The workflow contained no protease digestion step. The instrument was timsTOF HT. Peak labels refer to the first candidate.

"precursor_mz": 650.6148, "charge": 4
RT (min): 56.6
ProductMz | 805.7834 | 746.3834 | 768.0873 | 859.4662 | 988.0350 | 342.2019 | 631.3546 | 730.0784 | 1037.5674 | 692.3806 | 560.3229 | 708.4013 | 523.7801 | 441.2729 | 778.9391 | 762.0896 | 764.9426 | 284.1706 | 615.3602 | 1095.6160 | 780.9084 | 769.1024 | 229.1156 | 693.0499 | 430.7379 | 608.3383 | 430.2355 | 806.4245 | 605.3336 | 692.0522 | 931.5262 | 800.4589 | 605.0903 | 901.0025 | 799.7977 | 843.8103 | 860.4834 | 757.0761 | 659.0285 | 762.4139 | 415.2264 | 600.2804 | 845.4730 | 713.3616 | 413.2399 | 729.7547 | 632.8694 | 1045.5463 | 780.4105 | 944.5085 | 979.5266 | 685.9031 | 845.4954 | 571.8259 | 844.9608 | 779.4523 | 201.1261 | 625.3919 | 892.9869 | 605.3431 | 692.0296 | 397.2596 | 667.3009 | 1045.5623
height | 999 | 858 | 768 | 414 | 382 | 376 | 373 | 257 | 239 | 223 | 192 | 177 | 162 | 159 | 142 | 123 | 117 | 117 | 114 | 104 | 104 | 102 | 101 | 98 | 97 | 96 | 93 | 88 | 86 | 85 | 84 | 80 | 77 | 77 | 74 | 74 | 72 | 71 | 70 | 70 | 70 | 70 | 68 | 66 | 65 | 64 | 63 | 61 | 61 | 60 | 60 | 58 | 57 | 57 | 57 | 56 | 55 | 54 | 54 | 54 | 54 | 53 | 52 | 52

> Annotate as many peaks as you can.
y_21+++	805.7834
y_6	746.3834
y_20+++	768.0873
y_7	859.4662
y_17++	988.0350
int LID	342.2019
y_5	631.3546
y_18++	1037.5674
y_4	560.3229
int IDIV	441.2729
y_2	284.1706
y_13++ isotope	780.9084
y_7++ isotope	430.7379
y_7++	430.2355
y_18+++	692.0522
y_15++	901.0025
y_17+++	659.0285
b_4	413.2399
y_19+++	729.7547
y_8	1045.5463
y_13++	780.4105
y_16++	944.5085
y_17-NH3++	979.5266
b_6	625.3919
y_3	397.2596

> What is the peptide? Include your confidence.
1. ALIDIVSSLKKSGELWLDAYLHK [0.99]

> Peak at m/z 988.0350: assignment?
The m/z 988.0350 peak is y_17++, meaning the last 17 residues (SSLKKSGELWLDAYLHK), charge 2+.

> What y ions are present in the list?
y2, y3, y4, y5, y6, y7, y8, y13, y15, y16, y17, y18, y19, y20 and y21.